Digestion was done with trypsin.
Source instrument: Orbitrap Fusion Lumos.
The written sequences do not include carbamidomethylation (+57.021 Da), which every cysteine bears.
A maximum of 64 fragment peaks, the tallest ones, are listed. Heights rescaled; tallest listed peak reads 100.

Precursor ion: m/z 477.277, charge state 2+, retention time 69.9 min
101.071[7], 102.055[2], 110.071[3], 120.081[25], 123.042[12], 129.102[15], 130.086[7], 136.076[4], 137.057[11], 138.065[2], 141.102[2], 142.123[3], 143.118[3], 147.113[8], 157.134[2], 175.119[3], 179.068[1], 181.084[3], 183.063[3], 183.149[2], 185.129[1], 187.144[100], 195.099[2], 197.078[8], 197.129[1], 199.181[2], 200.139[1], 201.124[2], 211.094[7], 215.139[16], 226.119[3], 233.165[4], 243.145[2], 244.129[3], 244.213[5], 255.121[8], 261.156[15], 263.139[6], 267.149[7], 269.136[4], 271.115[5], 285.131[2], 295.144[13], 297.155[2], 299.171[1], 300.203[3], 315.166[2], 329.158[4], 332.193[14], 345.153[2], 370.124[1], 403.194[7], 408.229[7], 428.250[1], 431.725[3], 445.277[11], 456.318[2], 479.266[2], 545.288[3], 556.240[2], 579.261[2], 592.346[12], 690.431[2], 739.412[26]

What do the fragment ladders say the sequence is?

At charge 2+, a precursor m/z of 477.277 gives a neutral mass of 952.539 Da.

From the C-terminus, the y series, with water plus one proton (19.018) as its origin:
y1 147.113: +128.095 = K
y2 261.156: +114.043 = N
y3 332.193: +71.037 = A
y4 445.277: +113.084 = L/I
y5 592.346: +147.069 = F
y6 739.412: +147.066 = F
From the last y ion up to MH+: 214.13 = a gap that could be L/I + T

Result: [gap 214.13]FFLANK, incomplete where a mass is shown. Mass does not tell L from I, so L stands for either.

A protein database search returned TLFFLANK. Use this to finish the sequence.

TL accounts for the 214.13 gap (calc. 214.132).
Whole peptide: calculated 952.538 Da, measured 952.539.

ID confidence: 0.99
Fragment assignments: 187.144 a2; 739.412 y6; 120.081 F immonium; 215.139 b2; 129.102 y1-18; 261.156 y2; 332.193 y3; 295.144 int FF; 592.346 y5; 445.277 y4; 147.113 y1; 408.229 int LFF; 267.149 int FF-28; 130.086 y1-17; 244.129 y2-17; 479.266 int FFLA; 243.145 y2-18; 157.134 int LA-28; 315.166 y3-17; 197.129 b2-18; 185.129 int LA; 428.250 y4-17; 299.171 int LAN